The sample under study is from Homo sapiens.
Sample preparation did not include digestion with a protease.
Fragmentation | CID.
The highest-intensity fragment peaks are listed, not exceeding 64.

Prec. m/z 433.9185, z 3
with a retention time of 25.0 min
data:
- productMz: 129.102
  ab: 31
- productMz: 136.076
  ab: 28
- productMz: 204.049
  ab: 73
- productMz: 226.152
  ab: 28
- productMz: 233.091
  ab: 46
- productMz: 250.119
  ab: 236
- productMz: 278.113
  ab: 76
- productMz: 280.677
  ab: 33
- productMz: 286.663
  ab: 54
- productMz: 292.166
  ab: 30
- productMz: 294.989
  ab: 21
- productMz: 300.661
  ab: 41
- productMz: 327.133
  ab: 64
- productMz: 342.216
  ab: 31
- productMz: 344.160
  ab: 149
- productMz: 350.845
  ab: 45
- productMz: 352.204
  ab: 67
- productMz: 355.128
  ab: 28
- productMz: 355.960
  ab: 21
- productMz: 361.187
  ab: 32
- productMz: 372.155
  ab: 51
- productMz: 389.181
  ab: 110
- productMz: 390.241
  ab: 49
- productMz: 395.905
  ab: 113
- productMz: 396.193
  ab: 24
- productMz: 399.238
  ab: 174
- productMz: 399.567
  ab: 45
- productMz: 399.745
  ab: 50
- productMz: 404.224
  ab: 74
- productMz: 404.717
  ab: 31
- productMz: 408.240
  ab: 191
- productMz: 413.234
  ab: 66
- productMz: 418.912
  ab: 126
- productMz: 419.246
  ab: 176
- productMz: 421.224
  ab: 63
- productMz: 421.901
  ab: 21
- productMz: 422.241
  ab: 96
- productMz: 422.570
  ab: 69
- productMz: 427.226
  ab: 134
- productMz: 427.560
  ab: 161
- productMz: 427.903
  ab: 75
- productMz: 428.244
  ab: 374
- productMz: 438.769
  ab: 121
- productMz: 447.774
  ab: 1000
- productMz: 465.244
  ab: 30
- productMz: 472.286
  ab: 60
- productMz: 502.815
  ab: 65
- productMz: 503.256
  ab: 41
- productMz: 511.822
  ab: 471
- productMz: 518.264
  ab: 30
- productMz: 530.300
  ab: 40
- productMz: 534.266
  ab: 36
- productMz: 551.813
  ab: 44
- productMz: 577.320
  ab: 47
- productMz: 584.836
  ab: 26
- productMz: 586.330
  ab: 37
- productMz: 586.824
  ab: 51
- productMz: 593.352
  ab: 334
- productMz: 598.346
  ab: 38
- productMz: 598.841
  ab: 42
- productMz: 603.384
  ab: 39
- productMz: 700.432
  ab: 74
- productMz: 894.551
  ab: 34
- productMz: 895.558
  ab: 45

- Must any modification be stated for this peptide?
  None to report.

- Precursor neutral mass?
  Neutral mass = 3 × (m/z − 1.00728) = 1298.734 Da.

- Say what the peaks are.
  603.384: y5
700.432: y6
894.551: y8
447.774: y8(2+)
511.822: y9(2+)
593.352: y10(2+)
395.905: y10(3+)
278.113: b2
503.256: b4
300.661: b5(2+)
577.320: b10(2+)
129.102: y1-18
390.241: y7-18(2+)
438.769: y8-18(2+)
502.815: y9-18(2+)
584.836: y10-17(2+)
389.181: b3-17
250.119: a2
428.244: p-17(3+)
292.166: internal-YK
136.076: Imm-Y

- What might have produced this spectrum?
  #1 NYKPPPQKSLK (confidence 0.99)